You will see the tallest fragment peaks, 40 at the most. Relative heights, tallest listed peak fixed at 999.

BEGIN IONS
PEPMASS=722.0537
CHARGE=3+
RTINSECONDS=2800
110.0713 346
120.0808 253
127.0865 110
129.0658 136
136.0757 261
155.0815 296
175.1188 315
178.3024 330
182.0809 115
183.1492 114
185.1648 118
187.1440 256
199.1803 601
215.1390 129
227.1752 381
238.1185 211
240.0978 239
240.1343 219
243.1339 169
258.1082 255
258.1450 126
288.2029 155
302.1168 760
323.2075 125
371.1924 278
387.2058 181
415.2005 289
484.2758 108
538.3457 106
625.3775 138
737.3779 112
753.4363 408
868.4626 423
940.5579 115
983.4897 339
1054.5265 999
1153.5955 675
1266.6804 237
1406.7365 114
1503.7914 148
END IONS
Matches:
  ILEQLPGM[Oxidation]IVADDQSHILR (confidence 0.98)
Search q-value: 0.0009 | Precursor neutral mass: 2163.139 Da | Peptide ends: one end was not made by the enzyme | Residues whose order the peaks leave open: E3-Q4, L5-M8, H16-I17
Matched peaks:
imm(H) 110.07
internal-PG-CO 127.09
internal-PG 155.08
y1 175.12
a2 199.18
internal-LE-CO 215.14
b2 227.18
internal-EQ-H2O 240.10
internal-LE 243.13
internal-EQ 258.11
y2 288.20
internal-PGM[Oxidation] 302.12
internal-LEQ 371.19
internal-LPGM[Oxidation] 415.20
b4 484.28
y4 538.35
y5 625.38
y6 753.44
y7 868.46
y8 983.49
y9 1054.53
y10 1153.60
y11 1266.68
y13-CH4SO 1406.74
y14-CH4SO 1503.79

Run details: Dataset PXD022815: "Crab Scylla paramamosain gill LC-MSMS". In terms of species, the sample is from Scylla paramamosain. Digestion: trypsin. Fragment spectra were generated by HCD and measured on Orbitrap Fusion Lumos.